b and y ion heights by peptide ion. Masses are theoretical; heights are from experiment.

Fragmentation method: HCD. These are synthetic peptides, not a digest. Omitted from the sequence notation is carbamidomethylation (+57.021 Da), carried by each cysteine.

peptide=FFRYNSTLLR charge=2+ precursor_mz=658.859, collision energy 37
175.119 100 y1+
288.203 9 y2+
295.144 13 b2+
401.287 3 y3+
451.245 17 b3+
502.335 7 y4+
511.791 12 y8++
589.367 16 y5+
703.410 33 y6+
728.352 9 b5+
815.383 9 b6+
866.473 62 y7+
916.431 26 b7+
1029.515 33 b8+
1142.599 12 b9+

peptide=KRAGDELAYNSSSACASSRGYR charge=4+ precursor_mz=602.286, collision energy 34
175.119 31 y1+
264.648 4 b5++
329.169 7 b6++
338.182 4 y2+
385.711 13 b7++
395.204 5 y3+
398.707 4 y7++
421.230 13 b8++
478.722 7 y8++
502.762 7 b9++
514.241 13 y9++
528.289 16 b5+
557.757 31 y10++
561.258 2 b16+++
601.273 49 y11++
644.789 89 y12++
657.331 25 b6+
684.301 4 y19+++
701.810 100 y13++
725.369 4 y6+
770.416 18 b7+
783.342 53 y14++
818.860 24 y15++
841.453 35 b8+
1004.516 5 b9+

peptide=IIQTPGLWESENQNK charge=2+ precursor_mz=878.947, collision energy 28
147.113 1 y1+
227.175 17 b2+
261.156 4 y2+
355.234 28 b3+
389.214 1 y3+
456.282 14 b4+
503.257 8 y4+
610.356 1 b6+
632.300 3 y5+
651.310 43 y11++
701.833 11 y12++
719.332 18 y6+
723.440 2 b7+
765.863 3 y13++
848.374 16 y7+
1034.454 25 y8+
1147.538 5 y9+
1204.559 11 y10+
1301.612 100 y11+
1402.660 22 y12+
1530.718 5 y13+

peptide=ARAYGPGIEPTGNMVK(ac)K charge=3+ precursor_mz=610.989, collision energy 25
147.113 9 y1+
308.664 1 b6++
317.218 6 y2+
337.174 6 b7++
393.716 21 b8++
410.223 1 y7++
416.287 4 y3+
458.238 18 b9++
458.750 93 y8++
462.246 4 b4+
519.267 7 b5+
523.271 6 y9++
547.327 2 y4+
661.370 5 y5+
673.342 41 b7+
708.340 2 b14++
718.392 13 y6+
766.893 2 y14++
786.426 35 b8+
819.439 10 y7+
842.927 2 b16++
915.468 66 b9+
916.492 100 y8+
1045.535 7 y9+

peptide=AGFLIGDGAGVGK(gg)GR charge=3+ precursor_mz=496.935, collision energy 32
129.066 4 b2+
175.119 3 y1+
232.140 10 y2+
237.643 2 y3++
266.154 3 y4++
276.134 40 b3+
315.688 4 y5++
344.198 9 y6++
379.717 3 y7++
389.218 14 b4+
408.228 6 y8++
465.741 3 y9++
474.278 10 y3+
494.252 12 y10++
502.302 2 b5+
531.300 100 y4+
550.794 15 y11++
607.336 3 y12++
630.368 16 y5+
687.390 57 y6+
731.372 2 b8+
758.427 8 y7+
815.448 16 y8+
930.475 6 y9+
987.497 28 y10+
1100.581 3 y11+

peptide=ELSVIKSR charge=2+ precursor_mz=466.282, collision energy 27
175.119 4 y1+
243.134 19 b2+
252.169 3 y4++
262.151 14 y2+
301.703 6 y5++
330.166 7 b3+
345.219 55 y6++
390.246 41 y3+
401.761 24 y7++
429.234 4 b4+
503.330 68 y4+
542.318 1 b5+
602.398 24 y5+
689.430 100 y6+
802.515 2 y7+

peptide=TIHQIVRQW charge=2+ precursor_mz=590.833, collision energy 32
205.097 11 y1+
215.139 4 b2+
352.198 23 b3+
424.759 4 b7++
480.257 8 b4+
483.767 100 y7++
488.788 3 b8++
489.257 12 y3+
540.309 3 y8++
588.325 20 y4+
593.341 4 b5+
701.409 46 y5+
829.468 71 y6+
848.510 2 b7+
966.527 33 y7+

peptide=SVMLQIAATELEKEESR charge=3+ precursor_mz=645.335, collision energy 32
175.119 20 y1+
187.108 100 b2+
262.151 37 y2+
318.148 56 b3+
391.194 11 y3+
431.232 12 b4+
445.733 6 y7++
510.254 8 y8++
520.236 15 y4+
559.291 5 b5+
560.778 24 y9++
596.296 32 y10++
631.815 85 y11++
648.331 27 y5+
688.357 99 y12++
752.386 44 y13++
777.374 29 y6+
808.928 40 y14++
874.448 43 y15++
890.458 26 y7+
1019.500 23 y8+
1120.548 31 y9+
1191.585 32 y10+
1262.622 48 y11+
1375.706 18 y12+

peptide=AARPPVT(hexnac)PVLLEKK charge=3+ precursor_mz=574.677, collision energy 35
147.113 58 y1+
247.148 11 b5++
275.208 96 y2+
299.183 100 b3+
396.235 17 b4+
404.250 39 y3+
517.334 29 y4+
592.357 60 b6+
630.419 36 y5+
826.540 61 y7+

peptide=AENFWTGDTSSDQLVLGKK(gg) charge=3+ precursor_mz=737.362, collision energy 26
201.087 28 b2+
261.156 21 y1+
315.130 39 b3+
329.716 3 y5++
386.258 1 y6++
389.251 12 y2+
446.272 86 y3+
450.287 1 y7++
462.198 27 b4+
507.801 1 y8++
551.317 1 y9++
559.356 100 y4+
594.833 3 y10++
645.357 4 y11++
648.278 23 b5+
658.425 76 y5+
731.381 24 y13++
749.325 11 b6+
771.509 24 y6+
781.905 42 y14++
806.347 2 b7+
874.944 55 y15++
899.567 7 y7+
921.374 3 b8+
948.479 16 y16++
1005.500 16 y17++
1014.594 6 y8+
1022.421 3 b9+
1101.626 6 y9+
1109.453 1 b10+
1188.658 5 y10+
1289.706 3 y11+
1311.512 3 b12+
1439.571 7 b13+
1461.754 5 y13+
1552.655 2 b14+
1562.802 4 y14+

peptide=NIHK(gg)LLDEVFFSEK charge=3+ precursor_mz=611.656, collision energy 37
147.113 29 y1+
228.134 9 b2+
276.155 18 y2+
329.166 4 y5++
360.711 3 b5++
363.187 83 y3+
365.193 35 b3+
417.253 1 b6++
474.767 3 b7++
510.256 73 y4+
539.288 4 b8++
607.331 15 b4+
657.324 100 y5+
720.415 16 b5+
756.393 32 y6+
803.417 5 y12++
833.499 7 b6+
885.435 18 y7+
948.526 4 b7+
1000.462 26 y8+
1077.569 7 b8+
1113.546 6 y9+
1176.637 2 b9+
1226.630 5 y10+

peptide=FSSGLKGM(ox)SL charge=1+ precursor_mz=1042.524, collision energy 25
379.161 9 b4+
492.245 67 b5+
551.286 80 y5+
620.340 78 b6+
664.370 18 y6+
677.362 41 b7+
721.391 28 y7+
808.423 46 y8+
824.397 100 b8+
895.455 10 y9+
911.429 49 b9+

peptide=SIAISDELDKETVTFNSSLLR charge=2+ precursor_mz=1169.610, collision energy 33
175.119 18 y1+
201.123 52 b2+
272.160 100 b3+
288.203 6 y2+
385.245 13 b4+
401.287 5 y3+
472.277 5 b5+
488.319 6 y4+
575.351 9 y5+
689.394 16 y6+
697.886 4 y12++
716.346 7 b7+
836.462 13 y7+
876.462 6 y15++
933.976 5 y16++
937.510 50 y8+
977.492 15 y17++
1034.034 13 y18++
1036.579 22 y9+
1069.552 19 y19++
1137.626 57 y10+
1201.595 9 b11+
1266.669 59 y11+
1302.642 3 b12+
1394.764 46 y12+
1509.791 45 y13+
1622.875 17 y14+
1751.917 10 y15+
1866.944 13 y16+
1953.976 26 y17+

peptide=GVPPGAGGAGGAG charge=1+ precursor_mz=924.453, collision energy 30
254.150 5 b3+
351.203 2 b4+
389.178 1 y6+
408.224 2 b5+
446.199 3 y7+
479.261 7 b6+
517.237 2 y8+
536.283 3 b7+
574.258 2 y9+
593.304 2 b8+
664.341 5 b9+
671.311 100 y10+
721.363 2 b10+
778.384 2 b11+
849.421 4 b12+